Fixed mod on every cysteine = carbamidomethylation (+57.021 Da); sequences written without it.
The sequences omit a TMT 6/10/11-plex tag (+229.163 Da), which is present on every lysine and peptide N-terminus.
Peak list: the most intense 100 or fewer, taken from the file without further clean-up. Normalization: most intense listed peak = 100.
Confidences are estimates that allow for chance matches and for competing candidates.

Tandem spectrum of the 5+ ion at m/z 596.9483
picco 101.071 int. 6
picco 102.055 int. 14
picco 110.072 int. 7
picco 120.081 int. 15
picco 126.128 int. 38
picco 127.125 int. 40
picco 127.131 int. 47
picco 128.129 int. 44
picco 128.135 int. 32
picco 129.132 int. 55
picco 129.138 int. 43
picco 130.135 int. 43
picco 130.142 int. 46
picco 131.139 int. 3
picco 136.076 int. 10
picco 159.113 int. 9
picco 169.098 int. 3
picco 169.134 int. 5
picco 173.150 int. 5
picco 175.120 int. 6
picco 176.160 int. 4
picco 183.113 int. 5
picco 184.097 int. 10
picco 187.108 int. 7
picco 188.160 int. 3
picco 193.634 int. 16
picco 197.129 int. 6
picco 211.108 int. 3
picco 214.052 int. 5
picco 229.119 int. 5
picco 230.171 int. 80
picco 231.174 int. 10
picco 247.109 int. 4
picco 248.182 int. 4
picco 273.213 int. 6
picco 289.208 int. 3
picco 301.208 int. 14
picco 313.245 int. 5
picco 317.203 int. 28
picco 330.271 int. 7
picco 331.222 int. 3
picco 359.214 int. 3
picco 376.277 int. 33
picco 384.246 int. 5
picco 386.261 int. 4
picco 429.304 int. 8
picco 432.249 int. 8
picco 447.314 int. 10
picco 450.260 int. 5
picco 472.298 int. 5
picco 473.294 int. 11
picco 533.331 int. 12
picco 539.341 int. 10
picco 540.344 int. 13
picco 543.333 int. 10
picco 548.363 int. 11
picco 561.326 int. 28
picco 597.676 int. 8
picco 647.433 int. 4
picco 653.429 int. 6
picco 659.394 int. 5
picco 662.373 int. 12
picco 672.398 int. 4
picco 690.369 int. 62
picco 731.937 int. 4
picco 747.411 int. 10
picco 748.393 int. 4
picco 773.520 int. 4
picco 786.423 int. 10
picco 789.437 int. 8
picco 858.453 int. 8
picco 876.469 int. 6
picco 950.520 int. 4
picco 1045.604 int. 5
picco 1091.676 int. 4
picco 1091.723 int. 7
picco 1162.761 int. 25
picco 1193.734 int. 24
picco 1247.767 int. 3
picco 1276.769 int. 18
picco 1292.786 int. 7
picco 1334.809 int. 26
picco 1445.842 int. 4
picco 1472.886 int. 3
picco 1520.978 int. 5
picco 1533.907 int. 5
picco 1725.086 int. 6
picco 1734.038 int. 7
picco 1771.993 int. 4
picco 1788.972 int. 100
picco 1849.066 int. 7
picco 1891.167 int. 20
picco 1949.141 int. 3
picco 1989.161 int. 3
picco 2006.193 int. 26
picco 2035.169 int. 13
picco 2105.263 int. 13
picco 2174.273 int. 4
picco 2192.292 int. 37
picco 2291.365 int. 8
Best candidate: SPFEVSVDKAQGDASKVTAK [99%]
Modified residues: only the fixed ones
Molecular formula: C121[13C]16H226N28[15N]4O40
Calculated mass: 2979.7052 Da
Precursor mass error: -0.0 ppm
Species: Homo sapiens
Neutral mass: 2979.705 Da
Order taken from the database: P2-F3, G12-D13, S15-K16
Labelled peaks:
imm Q 101.071
imm E 102.055
imm F 120.081
reporter ion 126.128
reporter ion 127.125
reporter ion 127.131
reporter ion 128.129
reporter ion 128.135
reporter ion 129.132
reporter ion 129.138
reporter ion 130.135
reporter ion 130.142
reporter ion 131.139
internal-VS-28 159.113
internal-VS-18 169.098
internal-VS 187.108
internal-EV-18 211.108
internal-EV 229.119
intact tag 230.171
intact tag iso1 231.174
a1 289.208
b1 317.203
y1 376.277
a2 386.261
y2-18 429.304
y2 447.314
internal-DK 473.294
a3 533.331
y3 548.363
b3 561.326
y4 647.433
y9-17^2+ 659.394
a4 662.373
b4 690.369
y10^2+ 731.937
b5 789.437
b6-18 858.453
b6 876.469
y6 1091.723
y7 1162.761
y9 1334.809
y10-17 1445.842
y11 1533.907
y12 1891.167
y13-17 1989.161
y13 2006.193
y14 2105.263
y15-18 2174.273
y15 2192.292
y16 2291.365

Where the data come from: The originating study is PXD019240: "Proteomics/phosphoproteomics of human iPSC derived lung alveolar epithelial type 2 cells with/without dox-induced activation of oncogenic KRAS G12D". The sample derives from Homo sapiens. The sample: strain: iPSC line with NKX2-1 GFP and SFTPC tdTomato reporters; material: iPSC-derived alveolar epithelial type 2 cells; genotype: doxycycline-inducible KRAS G12D in AAVS1; extract: whole proteome; tmt mix: doxycycline vs vehicle. The proteins were cleaved with trypsin. The instrument was Q Exactive HF-X. These are deconvoluted peaks, so an ion of higher charge, the precursor included, can appear at its 1+ m/z.